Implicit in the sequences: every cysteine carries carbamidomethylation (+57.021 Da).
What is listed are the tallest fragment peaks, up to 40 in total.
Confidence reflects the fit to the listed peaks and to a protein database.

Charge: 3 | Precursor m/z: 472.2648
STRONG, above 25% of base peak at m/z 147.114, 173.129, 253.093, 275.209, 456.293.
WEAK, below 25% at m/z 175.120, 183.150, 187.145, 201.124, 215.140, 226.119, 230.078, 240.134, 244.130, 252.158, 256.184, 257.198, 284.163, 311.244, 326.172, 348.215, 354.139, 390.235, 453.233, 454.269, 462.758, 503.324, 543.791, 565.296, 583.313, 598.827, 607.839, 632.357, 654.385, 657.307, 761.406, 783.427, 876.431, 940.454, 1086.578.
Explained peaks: 147.114 is y1 +K, 275.209 is y2 +K, 390.235 is y3 +D, 503.324 is y4 +I, 252.158 is y4++, 632.357 is y5 +E, 761.406 is y6 +E, 876.431 is y7 +D, 1086.578 is y9 +PI, 543.791 is y9++, 607.839 is y10++ +K, 201.124 is b2 +SL, 654.385 is b6, 783.427 is b7 +E, 257.198 is y2-H2O, 598.827 is y10-H2O++, 173.129 is a2, 244.130 is internal DK, 326.172 is internal PID, 454.269 is internal KPID
Call: SLKPIDEEIDKK
How sure: secure
Elemental formula: C62H107N15O22 | Monoisotopic mass: 1413.7715 Da | Matched intensity: 61% | Cleavages seen: 9 of 11 | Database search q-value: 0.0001 | Order not shown by the fragments: S1-L2, P4-I5

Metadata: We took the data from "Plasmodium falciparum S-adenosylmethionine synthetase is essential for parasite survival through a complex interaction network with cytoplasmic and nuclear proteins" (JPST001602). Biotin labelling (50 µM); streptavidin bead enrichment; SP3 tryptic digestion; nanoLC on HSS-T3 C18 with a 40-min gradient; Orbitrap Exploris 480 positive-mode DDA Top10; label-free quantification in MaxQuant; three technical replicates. Recorded for this sample: organism: Plasmodium falciparum; strain: NF54; extract: streptavidin pull-down of biotinylated proteins; method: nanoLC-MS/MS Orbitrap Exploris 480 DDA positive mode. Digestion: trypsin. These are HCD spectra.